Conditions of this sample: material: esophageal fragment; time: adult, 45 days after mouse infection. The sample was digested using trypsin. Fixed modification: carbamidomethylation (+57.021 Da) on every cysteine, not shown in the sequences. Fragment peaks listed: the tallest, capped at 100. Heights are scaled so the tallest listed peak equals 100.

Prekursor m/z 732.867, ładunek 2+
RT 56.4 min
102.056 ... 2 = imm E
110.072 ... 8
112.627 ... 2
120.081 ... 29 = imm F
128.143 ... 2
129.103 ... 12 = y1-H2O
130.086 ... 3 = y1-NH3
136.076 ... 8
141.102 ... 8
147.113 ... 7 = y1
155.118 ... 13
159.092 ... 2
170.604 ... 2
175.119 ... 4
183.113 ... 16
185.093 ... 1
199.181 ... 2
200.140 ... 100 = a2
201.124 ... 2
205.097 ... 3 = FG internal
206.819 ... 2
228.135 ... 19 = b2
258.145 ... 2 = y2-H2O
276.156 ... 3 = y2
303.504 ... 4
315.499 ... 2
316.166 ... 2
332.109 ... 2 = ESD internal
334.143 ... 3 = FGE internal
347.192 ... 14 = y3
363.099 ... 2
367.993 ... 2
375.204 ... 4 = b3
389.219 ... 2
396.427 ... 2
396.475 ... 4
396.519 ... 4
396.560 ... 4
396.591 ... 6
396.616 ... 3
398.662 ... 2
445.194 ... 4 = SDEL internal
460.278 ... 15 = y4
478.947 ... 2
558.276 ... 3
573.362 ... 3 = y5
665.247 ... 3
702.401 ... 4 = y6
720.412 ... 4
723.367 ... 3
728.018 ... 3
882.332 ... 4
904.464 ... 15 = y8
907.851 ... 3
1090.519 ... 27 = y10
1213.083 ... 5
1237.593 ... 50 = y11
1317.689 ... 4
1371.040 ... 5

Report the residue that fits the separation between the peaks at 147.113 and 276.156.
The gap comes to 129.043. The residue that fits is glutamate (E), residue mass 129.043.

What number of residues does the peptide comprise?
It has 13 residues.

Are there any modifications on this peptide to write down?
Negative.

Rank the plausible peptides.
NIFGESDELIAEK, 0.99

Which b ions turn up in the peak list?
b2 and b3.

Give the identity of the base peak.
The annotation at m/z 200.140 is a2, which stands for the first 2 residues (NI), charge 1+, minus CO.

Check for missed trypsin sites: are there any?
No missed cleavages.

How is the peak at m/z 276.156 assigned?
At m/z 276.156 the ion is y2, which denotes the last 2 residues (EK), charge 1+.